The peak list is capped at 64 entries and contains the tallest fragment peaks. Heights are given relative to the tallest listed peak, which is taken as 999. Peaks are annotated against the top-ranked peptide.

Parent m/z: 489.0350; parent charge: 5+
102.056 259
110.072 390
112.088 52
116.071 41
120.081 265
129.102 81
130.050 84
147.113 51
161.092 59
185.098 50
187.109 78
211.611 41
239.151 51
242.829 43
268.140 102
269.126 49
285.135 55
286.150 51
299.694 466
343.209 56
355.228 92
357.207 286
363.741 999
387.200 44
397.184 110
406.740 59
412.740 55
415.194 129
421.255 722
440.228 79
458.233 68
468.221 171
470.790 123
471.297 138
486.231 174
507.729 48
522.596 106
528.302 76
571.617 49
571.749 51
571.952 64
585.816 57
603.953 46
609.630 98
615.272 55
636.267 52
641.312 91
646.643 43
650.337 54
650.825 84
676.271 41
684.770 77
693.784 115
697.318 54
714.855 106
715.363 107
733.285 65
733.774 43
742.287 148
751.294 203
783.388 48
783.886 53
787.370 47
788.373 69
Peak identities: 147.113 is y1 +K | 363.741 is y6++ | 242.829 is y6+++ | 421.255 is y7++ +D | 470.790 is y8++ +V | 528.302 is y9++ +D | 585.816 is y10++ +D | 650.337 is y11++ +E | 714.855 is y12++ +E | 783.388 is y13++ +H | 522.596 is y13+++ | 571.617 is y14+++ +F | 609.630 is y15+++ +N | 286.150 is b2 +ER | 415.194 is b3 +E | 486.231 is b4 +A | 615.272 is b5 +E | 571.749 is b9++ | 636.267 is b10++ +E | 693.784 is b11++ +D | 751.294 is b12++ +D | 129.102 is y1-H2O | 355.228 is y6-NH3++ | 412.740 is y7-NH3++ | 268.140 is b2-H2O | 269.126 is b2-NH3 | 397.184 is b3-H2O | 468.221 is b4-H2O | 684.770 is b11-H2O++ | 742.287 is b12-H2O++ | 102.056 is a1 | 387.200 is a3 | 458.233 is a4 | 285.135 is FH internal | 110.072 is Imm-H | 112.088 is Imm-R-NH3 | 120.081 is Imm-F | 571.952 is y14+++ isotope | 715.363 is y12++ isotope | 783.886 is y13++ isotope
Peptide candidates:
1. EREAENFHEEDDVDVRPARK - 0.99
Mods: none
Calculated monoisotopic mass: 2440.1367 Da
Precursor mass error: +0.8 ppm
Bond coverage: 14 of 19
Source protein: Nexilin (NEXN, Q0ZGT2)

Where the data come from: Sample: Homo sapiens. The sample: material: cells; extract: HLA class I bound peptides (immunoprecipitation); fraction: SCX fraction 3. The spectra were recorded with HCD fragmentation.